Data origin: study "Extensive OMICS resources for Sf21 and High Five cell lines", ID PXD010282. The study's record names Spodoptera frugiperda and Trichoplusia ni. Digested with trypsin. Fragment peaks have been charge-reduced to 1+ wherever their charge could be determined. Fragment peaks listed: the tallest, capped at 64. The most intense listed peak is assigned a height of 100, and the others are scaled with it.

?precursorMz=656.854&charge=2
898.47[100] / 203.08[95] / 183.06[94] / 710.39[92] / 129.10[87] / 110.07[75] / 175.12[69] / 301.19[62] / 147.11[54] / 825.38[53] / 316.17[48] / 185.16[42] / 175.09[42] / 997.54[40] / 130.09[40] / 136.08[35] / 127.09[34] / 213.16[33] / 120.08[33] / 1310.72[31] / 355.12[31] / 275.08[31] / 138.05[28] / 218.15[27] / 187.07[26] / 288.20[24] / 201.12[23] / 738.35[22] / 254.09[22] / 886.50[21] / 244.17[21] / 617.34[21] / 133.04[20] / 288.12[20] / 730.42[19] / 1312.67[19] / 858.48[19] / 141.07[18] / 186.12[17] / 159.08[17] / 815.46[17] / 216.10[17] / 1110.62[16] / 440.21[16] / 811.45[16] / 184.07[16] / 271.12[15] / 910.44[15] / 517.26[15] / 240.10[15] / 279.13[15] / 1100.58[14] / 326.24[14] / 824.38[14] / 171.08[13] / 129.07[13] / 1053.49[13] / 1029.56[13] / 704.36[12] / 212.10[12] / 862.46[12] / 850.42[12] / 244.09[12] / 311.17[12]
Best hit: AMLVSTPISTHR (0.99)
Molecular formula: C56H97N17O17S; Calculated monoisotopic mass: 1311.6969 Da; Share of listed intensity explained: 31%; Backbone bonds with an ion: 6 of 11; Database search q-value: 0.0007; Protein match: SFRICE_010681 (SFRICE_010681, A0A2H1WST3); Taxon: Spodoptera frugiperda; Measured neutral mass: 1311.693 Da
Annotation: y8 = 898.47 | b2 = 203.08 | y6 = 710.39 | Imm-H = 110.07 | y1 = 175.12 | b3 = 316.17 | a2 = 175.09 | y9 = 997.54 | y10 = 1110.62 | y7 = 811.45